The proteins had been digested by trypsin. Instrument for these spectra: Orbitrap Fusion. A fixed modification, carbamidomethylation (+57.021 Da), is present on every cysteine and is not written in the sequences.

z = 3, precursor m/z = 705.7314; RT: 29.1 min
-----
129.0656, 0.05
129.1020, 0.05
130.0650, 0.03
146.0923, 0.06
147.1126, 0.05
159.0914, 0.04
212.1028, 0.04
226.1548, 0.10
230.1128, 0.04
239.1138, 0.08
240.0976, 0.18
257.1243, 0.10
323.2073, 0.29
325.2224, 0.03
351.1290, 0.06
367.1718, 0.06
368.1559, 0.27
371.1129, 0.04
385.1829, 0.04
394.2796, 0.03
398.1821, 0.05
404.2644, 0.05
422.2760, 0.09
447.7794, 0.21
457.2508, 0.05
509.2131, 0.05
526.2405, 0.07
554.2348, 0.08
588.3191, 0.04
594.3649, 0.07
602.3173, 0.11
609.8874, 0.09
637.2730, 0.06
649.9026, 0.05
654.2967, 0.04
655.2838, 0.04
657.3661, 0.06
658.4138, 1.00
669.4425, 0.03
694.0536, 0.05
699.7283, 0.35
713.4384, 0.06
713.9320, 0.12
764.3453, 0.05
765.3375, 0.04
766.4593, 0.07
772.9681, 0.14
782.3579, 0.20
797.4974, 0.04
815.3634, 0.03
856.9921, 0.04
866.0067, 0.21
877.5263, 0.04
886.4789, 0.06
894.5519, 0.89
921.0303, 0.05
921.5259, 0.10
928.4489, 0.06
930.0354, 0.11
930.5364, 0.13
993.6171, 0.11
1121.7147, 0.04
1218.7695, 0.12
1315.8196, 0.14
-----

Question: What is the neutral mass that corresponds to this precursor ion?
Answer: Using (m/z − 1.00728) × 3, the mass is 2114.172 Da.

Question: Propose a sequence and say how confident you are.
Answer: QQQWTQPPKVPQGRPIVK
Confidence: 0.99

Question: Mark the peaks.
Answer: y1 +K 147.1126; y6 669.4425; y7 +Q 797.4974; y8 +P 894.5519; y8^2+ 447.7794; y9 +V 993.6171; y10 +K 1121.7147; y11 +P 1218.7695; y11^2+ 609.8874; y12 +P 1315.8196; y12^2+ 658.4138; y14^2+ +TQ 772.9681; y15^2+ +W 866.0067; y16^2+ +Q 930.0354; b2 +QQ 257.1243; b3 +Q 385.1829; y1-H2O 129.1020; y8-NH3 877.5263; y12-NH3^2+ 649.9026; y13-NH3^2+ 713.9320; y16-H2O^2+ 921.0303; y16-NH3^2+ 921.5259; b2-H2O 239.1138; b2-NH3 240.0976; b3-H2O 367.1718; b3-NH3 368.1559; b4-NH3 554.2348; b5-H2O 654.2967; b5-NH3 655.2838; b6-H2O 782.3579; b10-H2O^2+ 602.3173; precursor-H2O^3+ 699.7283; internal TQ-H2O 212.1028; internal PK 226.1548; internal TQ 230.1128; internal PPK 323.2073; internal PKV 325.2224; internal PPKV 422.2760; imm. W 159.0914; y16^2+ M+1 930.5364

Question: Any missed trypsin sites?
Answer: The number of missed sites is 1: after K9.

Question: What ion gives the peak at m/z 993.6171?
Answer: m/z 993.6171 = y9; the last 9 residues (VPQGRPIVK), charge 1+.